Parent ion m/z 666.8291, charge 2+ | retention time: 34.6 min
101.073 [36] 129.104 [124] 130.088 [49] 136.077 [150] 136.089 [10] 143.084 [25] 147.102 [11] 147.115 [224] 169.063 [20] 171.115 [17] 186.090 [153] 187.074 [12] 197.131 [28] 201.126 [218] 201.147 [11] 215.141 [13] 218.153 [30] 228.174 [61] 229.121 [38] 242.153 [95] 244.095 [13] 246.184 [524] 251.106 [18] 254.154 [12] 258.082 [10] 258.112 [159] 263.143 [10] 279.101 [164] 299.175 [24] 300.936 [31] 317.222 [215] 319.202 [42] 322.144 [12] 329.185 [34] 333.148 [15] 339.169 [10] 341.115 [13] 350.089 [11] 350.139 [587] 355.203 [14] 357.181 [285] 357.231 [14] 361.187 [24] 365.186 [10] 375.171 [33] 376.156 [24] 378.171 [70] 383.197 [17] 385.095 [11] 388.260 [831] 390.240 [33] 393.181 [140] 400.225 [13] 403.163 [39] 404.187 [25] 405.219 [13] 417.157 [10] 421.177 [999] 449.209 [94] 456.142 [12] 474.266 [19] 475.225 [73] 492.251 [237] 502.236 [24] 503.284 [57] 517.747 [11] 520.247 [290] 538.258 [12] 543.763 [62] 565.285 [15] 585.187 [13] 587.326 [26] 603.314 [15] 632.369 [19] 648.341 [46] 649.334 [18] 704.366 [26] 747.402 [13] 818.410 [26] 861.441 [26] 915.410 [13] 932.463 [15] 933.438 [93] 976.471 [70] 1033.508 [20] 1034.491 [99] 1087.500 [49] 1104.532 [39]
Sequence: DIQDNDELATAK
Chance of being right: 99%
Next best: none close
PTMs: none | Elemental formula: C54H89N15O24 | Share of listed intensity explained: 19% | Bonds covered: 9 of 11 | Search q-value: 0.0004 | Observed mass: 1331.644 Da | Residues whose order the peaks leave open: D1-I2, E7-L8
Fragment matches:
101.073	Imm-Q
129.104	y_1-H2O
130.088	y_1-NH3
147.115	y_1
201.126	a_2
218.153	y_2
229.121	b_2
319.202	y_3
329.185	a_3
339.169	b_3-H2O
357.181	b_3
390.240	y_4
543.763	y_10-H2O 2+
632.369	y_6
747.402	y_7
861.441	y_8
976.471	y_9
1087.500	y_10-NH3
1104.532	y_10
Probable co-eluting peptide: ANLTNNTELGER [z=2] - b_2 186.090, b_3 299.175, y_3 361.187, b_4 400.225, y_5 603.314, y_6 704.366, y_7 818.410, y_9 1033.508

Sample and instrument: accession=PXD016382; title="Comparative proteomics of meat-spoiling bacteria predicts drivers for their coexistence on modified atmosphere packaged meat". Experimental condition: material: bacterial cells; medium: meat simulation medium; time: exponential growth phase. Cleavage enzyme: trypsin. Which instrument and fragmentation? Q Exactive HF-X and HCD.